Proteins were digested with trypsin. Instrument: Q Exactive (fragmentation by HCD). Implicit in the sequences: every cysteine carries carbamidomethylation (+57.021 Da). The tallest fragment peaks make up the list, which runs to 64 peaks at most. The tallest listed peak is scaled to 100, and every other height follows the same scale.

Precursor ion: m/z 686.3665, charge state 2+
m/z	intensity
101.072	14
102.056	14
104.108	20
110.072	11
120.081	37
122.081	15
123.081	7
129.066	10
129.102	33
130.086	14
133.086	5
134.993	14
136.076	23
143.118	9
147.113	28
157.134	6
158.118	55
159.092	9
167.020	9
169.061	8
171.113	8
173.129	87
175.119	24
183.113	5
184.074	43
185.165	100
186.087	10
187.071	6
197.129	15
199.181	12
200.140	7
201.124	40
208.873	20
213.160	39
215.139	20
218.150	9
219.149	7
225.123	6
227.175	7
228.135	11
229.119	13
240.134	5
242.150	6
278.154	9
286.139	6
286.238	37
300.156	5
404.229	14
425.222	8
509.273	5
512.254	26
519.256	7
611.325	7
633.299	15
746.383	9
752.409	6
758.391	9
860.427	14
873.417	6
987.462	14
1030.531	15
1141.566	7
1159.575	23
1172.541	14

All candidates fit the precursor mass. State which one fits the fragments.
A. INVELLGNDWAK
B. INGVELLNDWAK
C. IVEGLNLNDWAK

Option C.

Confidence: 0.99
Matched peaks: imm. E = 102.056 | y(1)-H2O = 129.102 | y(1)-NH3 = 130.086 | y(1) = 147.113 | imm. W = 159.092 | a(2) = 185.165 | y(2)-H2O = 200.140 | y(2)-NH3 = 201.124 | b(2) = 213.160 | y(2) = 218.150 | internal VEG = 286.139 | internal EGL = 300.156 | y(3) = 404.229 | y(4) = 519.256 | y(5) = 633.299 | y(6) = 746.383 | y(7) = 860.427 | y(9) = 1030.531 | y(10)-H2O = 1141.566 | y(10) = 1159.575
Probably mixed in: SLGQNDFVSFMK (2+), giving y(2) = 278.154 | y(3) = 425.222 | y(4) = 512.254 | y(5) = 611.325 | y(6) = 758.391 | y(7) = 873.417 | y(8) = 987.462 | y(10) = 1172.541